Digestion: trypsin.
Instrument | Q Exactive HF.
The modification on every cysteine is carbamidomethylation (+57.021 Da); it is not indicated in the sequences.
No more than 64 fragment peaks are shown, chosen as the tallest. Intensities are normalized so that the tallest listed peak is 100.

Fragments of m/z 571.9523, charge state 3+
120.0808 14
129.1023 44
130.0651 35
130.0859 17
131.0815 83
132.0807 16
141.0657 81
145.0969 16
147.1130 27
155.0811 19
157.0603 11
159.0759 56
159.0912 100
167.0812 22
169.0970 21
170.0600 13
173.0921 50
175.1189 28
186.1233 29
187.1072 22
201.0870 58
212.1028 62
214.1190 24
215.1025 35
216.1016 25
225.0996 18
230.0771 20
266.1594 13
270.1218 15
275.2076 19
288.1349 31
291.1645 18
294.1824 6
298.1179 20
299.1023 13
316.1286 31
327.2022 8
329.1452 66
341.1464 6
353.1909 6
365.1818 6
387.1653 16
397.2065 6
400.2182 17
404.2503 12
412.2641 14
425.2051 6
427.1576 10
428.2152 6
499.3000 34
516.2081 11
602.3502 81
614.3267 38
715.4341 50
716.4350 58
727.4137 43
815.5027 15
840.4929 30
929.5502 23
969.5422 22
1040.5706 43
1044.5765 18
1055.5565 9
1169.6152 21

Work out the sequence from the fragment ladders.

With m/z 571.9523 and charge 3+, the precursor has a neutral mass of 1712.835 Da.

y ladder, read from the C-terminal end, beginning with water plus a proton (19.018):
y1 147.1130: +128.0952 = K
y2 275.2076: +128.0946 = K
y3 412.2641: +137.0565 = H
y4 499.3000: +87.0359 = S
y5 614.3267: +115.0267 = D
y6 727.4137: +113.0870 = L/I
y7 840.4929: +113.0792 = L/I
y8 969.5422: +129.0493 = E
y9 1040.5706: +71.0284 = A
y10 1169.6152: +129.0446 = E
Delta mass, final y ion to intact peptide (MH+): 544.23 = a gap, left open

Result: (544.23 Da)EAELLDSHKK, incomplete where a mass is shown. L stands for leucine or isoleucine, which have the same mass.

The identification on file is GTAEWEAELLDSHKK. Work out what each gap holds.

GTAEW weighs 544.228, for the gap of 544.23.
The peptide's calculated mass is 1712.837 Da.

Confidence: high
Matched peaks: Imm-W = 159.09; a(2) = 131.08; b(2)-18 = 141.07; b(3)-18 = 212.10; b(2) = 159.08; y(1)-18 = 129.10; y(9) = 1040.57; y(6) = 727.41; y(5) = 614.33; y(4) = 499.30; y(7) = 840.49; y(1) = 147.11; y(8) = 969.54; y(10) = 1169.62; y(2) = 275.21; y(1)-17 = 130.09; int. AEW = 387.17; y(3) = 412.26; int. AEWE = 516.21; int. SHK = 353.19; b(4)-18 = 341.15
Likely also present: VDNVLPTIGSK [z=2] - b(2) = 215.10; y(3) = 291.16; b(3) = 329.15; y(4) = 404.25; b(4) = 428.22; y(6) = 602.35; y(7) = 715.43